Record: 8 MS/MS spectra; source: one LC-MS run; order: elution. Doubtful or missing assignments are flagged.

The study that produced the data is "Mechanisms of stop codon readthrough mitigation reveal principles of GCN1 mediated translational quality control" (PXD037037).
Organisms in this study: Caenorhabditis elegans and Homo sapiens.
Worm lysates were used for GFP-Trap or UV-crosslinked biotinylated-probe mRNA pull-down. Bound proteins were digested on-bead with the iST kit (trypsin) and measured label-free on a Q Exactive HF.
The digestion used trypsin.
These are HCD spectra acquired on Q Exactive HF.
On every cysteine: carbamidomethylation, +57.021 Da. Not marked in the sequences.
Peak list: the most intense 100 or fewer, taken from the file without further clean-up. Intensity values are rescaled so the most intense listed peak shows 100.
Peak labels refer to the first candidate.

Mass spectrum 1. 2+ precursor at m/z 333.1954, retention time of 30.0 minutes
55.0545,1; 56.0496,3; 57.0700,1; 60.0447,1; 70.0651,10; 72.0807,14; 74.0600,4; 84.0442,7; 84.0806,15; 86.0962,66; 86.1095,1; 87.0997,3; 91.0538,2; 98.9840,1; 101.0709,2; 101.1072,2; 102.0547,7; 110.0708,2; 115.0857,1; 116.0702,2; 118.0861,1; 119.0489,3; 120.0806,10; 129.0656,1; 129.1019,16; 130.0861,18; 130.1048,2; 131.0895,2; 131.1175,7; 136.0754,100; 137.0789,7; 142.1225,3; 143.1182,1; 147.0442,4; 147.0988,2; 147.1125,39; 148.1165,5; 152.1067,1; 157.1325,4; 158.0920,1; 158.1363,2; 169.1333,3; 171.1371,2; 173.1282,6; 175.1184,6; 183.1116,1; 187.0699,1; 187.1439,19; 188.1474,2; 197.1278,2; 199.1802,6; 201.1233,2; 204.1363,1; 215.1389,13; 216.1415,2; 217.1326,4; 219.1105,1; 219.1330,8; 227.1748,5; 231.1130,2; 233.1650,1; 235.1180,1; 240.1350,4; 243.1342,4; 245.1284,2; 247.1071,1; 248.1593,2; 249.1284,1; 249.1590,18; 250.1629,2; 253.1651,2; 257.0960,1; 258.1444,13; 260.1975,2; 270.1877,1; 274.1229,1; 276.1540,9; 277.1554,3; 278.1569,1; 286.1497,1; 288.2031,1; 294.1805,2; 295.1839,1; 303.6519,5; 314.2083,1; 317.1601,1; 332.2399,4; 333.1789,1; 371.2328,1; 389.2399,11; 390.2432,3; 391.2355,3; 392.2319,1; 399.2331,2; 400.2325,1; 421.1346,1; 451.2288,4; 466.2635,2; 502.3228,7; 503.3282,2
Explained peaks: none
Best hit: unassigned

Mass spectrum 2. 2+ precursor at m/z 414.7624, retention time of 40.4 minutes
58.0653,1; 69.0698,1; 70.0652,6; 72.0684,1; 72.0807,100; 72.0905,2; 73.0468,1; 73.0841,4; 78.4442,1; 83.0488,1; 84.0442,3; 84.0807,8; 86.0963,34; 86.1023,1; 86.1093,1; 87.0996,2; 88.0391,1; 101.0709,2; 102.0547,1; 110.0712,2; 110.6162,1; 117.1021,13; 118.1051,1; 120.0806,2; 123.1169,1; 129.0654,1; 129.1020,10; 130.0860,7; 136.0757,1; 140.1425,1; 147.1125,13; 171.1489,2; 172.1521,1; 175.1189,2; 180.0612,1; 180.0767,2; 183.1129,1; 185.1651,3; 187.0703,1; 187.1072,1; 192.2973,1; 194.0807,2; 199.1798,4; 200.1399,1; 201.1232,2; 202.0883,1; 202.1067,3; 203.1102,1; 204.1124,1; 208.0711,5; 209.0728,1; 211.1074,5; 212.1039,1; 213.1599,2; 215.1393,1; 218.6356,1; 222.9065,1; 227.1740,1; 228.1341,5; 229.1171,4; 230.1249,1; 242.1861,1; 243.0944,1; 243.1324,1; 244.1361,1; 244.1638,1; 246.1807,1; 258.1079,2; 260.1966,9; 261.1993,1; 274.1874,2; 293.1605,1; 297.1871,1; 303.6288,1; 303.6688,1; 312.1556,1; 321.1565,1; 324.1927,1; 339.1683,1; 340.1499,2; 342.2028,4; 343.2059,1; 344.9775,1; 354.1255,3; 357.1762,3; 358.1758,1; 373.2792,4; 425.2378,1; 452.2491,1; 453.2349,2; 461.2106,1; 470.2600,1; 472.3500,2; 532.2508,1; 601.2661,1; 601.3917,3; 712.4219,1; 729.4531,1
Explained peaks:
72.0807: imm V
73.0841: imm V M+1
84.0442: imm E-H2O
84.0807: imm K-NH3
86.0963: imm L/I
87.0996: imm L/I M+1
101.0709: imm Q
102.0547: imm E
129.1020: y1-H2O
130.0860: y1-NH3
147.1125: y1
185.1651: internal-VL-CO
199.1798: internal-LL-CO
200.1399: a2
201.1232: internal-EV-CO
211.1074: b2-NH3
213.1599: internal-VL
227.1740: internal-LL
228.1341: b2
229.1171: internal-EV
242.1861: y2-H2O
258.1079: internal-QE
260.1966: y2
261.1993: y2 M+1
324.1927: internal-EVL-H2O
339.1683: b3-H2O
340.1499: b3-NH3
342.2028: internal-EVL
343.2059: internal-EVL M+1
357.1762: b3
358.1758: b3 M+1
373.2792: y3
470.2600: internal-QEVL
472.3500: y4
601.3917: y5
712.4219: y6-NH3
729.4531: y6
Best hit: VQEVLLK 75%

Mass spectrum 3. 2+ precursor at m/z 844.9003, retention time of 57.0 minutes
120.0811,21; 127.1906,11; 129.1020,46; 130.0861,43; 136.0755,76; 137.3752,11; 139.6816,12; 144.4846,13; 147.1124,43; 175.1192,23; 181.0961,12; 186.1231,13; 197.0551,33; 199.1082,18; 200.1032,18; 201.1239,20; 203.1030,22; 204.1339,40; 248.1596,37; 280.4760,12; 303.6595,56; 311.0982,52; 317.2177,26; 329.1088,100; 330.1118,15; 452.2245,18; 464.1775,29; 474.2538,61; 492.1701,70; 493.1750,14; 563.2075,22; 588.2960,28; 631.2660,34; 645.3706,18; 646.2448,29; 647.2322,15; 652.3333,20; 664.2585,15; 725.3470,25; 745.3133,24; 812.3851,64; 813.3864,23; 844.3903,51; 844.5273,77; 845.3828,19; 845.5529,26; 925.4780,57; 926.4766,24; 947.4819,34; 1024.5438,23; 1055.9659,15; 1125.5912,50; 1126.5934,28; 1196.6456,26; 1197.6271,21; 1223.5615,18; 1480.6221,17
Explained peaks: none
Best hit: no peptide assigned

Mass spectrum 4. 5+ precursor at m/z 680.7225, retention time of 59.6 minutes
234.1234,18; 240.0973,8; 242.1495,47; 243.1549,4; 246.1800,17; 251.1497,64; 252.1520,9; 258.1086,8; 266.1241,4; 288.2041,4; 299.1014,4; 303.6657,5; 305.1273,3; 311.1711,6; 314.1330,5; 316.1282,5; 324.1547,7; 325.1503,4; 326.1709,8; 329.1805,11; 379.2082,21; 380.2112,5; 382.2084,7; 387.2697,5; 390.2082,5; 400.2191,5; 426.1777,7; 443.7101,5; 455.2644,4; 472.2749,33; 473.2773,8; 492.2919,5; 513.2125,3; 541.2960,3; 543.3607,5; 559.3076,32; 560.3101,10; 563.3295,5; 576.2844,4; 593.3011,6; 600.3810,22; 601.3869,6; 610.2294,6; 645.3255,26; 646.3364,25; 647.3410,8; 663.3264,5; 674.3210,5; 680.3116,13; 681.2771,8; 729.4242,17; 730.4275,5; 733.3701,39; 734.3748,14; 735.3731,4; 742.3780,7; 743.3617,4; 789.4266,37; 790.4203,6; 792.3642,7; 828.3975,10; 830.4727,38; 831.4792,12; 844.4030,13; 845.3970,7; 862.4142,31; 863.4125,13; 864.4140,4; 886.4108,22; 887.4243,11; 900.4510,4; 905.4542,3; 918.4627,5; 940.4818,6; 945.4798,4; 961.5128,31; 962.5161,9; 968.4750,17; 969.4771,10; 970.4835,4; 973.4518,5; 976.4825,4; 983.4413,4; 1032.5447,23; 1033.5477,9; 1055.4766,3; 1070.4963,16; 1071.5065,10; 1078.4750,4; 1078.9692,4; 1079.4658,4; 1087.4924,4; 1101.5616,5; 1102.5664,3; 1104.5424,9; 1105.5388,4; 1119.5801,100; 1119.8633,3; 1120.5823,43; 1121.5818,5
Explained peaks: none
Best hit: not identified
Several fragments fit a peptide of similar m/z: LQSAMTEGGVVLR (2+, m/z 680.87): b2 242.1495, y2 288.2041, b3 329.1805, y3 387.2697, b4 400.2191, y5 543.3607, y6 600.3810, y7 729.4242, y8 830.4727, y9 961.5128, y10 1032.5447, y11 1119.5801

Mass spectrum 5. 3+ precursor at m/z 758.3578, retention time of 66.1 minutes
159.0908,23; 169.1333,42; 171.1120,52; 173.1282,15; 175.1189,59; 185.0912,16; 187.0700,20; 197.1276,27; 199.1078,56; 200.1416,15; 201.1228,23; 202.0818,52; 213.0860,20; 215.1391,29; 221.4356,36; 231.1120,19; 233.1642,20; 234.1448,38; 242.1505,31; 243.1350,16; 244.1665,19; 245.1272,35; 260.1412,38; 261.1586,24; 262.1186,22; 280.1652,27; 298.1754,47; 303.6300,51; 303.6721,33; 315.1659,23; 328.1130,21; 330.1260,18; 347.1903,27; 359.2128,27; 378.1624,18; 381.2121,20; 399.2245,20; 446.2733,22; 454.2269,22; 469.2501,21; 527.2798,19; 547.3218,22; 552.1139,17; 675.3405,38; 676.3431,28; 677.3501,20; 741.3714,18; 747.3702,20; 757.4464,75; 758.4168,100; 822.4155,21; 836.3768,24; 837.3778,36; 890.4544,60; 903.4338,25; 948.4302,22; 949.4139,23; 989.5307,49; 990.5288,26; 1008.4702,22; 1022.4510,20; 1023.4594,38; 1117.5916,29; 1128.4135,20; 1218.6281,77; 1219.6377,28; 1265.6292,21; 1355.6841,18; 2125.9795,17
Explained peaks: none
Best hit: no confident match

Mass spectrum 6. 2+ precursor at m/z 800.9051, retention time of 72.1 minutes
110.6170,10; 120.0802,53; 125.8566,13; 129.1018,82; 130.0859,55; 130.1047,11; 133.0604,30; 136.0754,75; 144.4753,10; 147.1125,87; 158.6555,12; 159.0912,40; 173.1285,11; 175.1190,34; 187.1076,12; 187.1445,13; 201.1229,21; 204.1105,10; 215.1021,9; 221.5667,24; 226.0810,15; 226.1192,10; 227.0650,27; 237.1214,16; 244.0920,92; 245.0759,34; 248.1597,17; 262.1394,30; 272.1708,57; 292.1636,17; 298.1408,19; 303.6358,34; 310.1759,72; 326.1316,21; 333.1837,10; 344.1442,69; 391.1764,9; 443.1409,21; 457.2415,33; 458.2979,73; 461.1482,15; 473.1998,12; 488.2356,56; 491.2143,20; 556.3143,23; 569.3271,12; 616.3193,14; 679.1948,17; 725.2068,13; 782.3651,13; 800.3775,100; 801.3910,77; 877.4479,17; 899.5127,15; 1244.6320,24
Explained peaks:
129.1018: y1-H2O
130.0859: y1-NH3
130.1047: y1-H2O M+1
147.1125: y1
226.0810: b2-H2O
227.0650: b2-NH3
244.0920: b2
248.1597: y2
458.2979: y4
569.3271: y5-H2O
899.5127: y8
1244.6320: y11
Best hit: DQLDETVNVEPLTK 90%
Formula: C68H113N17O27
Calculated mass: 1599.7992 Da
Precursor mass error: -2.2 ppm
Explained intensity: 30%

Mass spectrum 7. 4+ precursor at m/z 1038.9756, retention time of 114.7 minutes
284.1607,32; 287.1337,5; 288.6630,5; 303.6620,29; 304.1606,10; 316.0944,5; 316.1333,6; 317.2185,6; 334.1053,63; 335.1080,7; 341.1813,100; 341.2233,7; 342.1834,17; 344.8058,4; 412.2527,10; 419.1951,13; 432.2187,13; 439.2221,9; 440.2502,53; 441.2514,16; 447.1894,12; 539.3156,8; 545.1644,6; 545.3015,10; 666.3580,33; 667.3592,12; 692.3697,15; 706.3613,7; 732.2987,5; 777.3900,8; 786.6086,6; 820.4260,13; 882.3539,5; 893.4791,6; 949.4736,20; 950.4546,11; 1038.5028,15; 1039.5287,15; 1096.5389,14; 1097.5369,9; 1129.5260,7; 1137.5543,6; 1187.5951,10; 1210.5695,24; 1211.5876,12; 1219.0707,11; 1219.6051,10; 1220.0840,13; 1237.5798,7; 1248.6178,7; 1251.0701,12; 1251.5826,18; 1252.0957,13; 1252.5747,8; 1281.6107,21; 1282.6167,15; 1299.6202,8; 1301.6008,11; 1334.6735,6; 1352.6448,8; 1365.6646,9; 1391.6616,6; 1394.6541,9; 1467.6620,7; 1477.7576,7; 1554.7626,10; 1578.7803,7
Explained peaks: none
Best hit: no confident match

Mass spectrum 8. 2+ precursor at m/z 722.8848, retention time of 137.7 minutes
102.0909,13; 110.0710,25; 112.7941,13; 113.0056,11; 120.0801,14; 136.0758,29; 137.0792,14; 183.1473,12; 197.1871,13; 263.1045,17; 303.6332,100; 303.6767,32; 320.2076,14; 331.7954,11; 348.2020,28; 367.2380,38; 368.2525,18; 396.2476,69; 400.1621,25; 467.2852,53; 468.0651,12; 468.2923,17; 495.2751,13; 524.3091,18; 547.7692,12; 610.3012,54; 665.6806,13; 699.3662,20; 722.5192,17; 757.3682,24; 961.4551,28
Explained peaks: none
Best hit: not identified